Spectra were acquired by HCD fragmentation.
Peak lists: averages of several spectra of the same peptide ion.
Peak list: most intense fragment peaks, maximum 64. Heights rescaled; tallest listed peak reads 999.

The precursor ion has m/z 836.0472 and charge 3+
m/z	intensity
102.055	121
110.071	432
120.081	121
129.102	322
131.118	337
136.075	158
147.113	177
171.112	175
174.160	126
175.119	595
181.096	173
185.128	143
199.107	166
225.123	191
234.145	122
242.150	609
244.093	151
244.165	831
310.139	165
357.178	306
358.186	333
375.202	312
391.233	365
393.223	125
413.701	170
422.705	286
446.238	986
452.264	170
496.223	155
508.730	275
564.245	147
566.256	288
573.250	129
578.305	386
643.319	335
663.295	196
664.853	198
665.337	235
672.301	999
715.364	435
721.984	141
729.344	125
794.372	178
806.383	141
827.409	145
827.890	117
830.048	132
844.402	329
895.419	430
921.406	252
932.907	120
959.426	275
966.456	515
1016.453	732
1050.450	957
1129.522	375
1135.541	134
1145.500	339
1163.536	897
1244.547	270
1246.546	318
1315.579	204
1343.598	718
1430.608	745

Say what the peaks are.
{"175.12": "y1 +R", "393.22": "y3 +AF", "578.31": "y5 +GQ", "715.36": "y6 +H", "358.19": "y6^2", "844.40": "y7 +E", "422.71": "y7^2", "959.43": "y8 +N[Deamidated]", "1016.45": "y9 +G", "508.73": "y9^2", "1145.50": "y10 +E", "573.25": "y10^2", "1246.55": "y11 +T", "1343.60": "y12 +P", "672.30": "y12^2", "185.13": "b2 +LA", "643.32": "b6", "806.38": "b7 +Y", "921.41": "b8 +D", "1050.45": "b9 +E", "1163.54": "b10 +L", "413.70": "y7-18^2", "564.25": "y10-18^2", "663.30": "y12-18^2", "244.17": "a3", "1135.54": "a10", "830.05": "p-18^3", "171.11": "internal PT-28", "181.10": "internal PT-18", "199.11": "internal PT", "102.06": "immonium E", "110.07": "immonium H", "120.08": "immonium F", "136.08": "immonium Y"}

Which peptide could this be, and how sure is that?
LASAHYYDELPTEGN[Deamidated]EHGQAFR
Confidence: 0.99

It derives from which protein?
Fumarate hydratase class I, anaerobic (fumB, P14407), residues 247 to 268.

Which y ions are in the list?
y1, y3, y5, y6, y7, y8, y9, y10, y11 and y12.